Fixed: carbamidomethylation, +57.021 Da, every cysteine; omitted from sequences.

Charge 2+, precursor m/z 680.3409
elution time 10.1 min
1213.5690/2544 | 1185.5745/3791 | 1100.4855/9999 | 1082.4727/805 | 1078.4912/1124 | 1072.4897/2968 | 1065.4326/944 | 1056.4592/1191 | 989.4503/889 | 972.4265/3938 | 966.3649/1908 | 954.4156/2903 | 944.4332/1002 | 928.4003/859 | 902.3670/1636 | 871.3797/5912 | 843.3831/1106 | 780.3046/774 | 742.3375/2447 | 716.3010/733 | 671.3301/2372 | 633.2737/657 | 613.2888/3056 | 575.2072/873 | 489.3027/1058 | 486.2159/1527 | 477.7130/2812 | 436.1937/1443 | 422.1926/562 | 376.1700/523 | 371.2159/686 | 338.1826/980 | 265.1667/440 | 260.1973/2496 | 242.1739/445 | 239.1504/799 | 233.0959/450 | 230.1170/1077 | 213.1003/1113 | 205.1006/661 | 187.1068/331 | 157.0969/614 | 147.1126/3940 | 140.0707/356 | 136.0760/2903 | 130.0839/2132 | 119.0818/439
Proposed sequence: (+26)-VRESDEETQIK - 0.80
Observed mass: 1358.667 Da
Ions assigned:
| m/z | ion |
|---|---|
| 130.0839 | y1-NH3 |
| 147.1126 | y1 |
| 260.1973 | y2 |
| 265.1667 | b2-NH3 |
| 436.1937 | b7^2 |
| 477.7130 | b8-H2O^2 |
| 489.3027 | y4 |
| 613.2888 | b5 |
| 671.3301 | prec-H2O^2 |
| 742.3375 | b6 |
| 843.3831 | a7 |
| 871.3797 | b7 |
| 944.4332 | a8 |
| 954.4156 | b8-H2O |
| 972.4265 | b8 |
| 1072.4897 | a9 |
| 1078.4912 | y9 |
| 1082.4727 | b9-H2O |
| 1100.4855 | b9 |
| 1185.5745 | a10 |
| 1213.5690 | b10 |

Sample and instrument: Taxon: Homo sapiens. Sample details: material: amniotic fluid. Protease for the digest: trypsin. Note that the instrument was Orbitrap Exploris 480.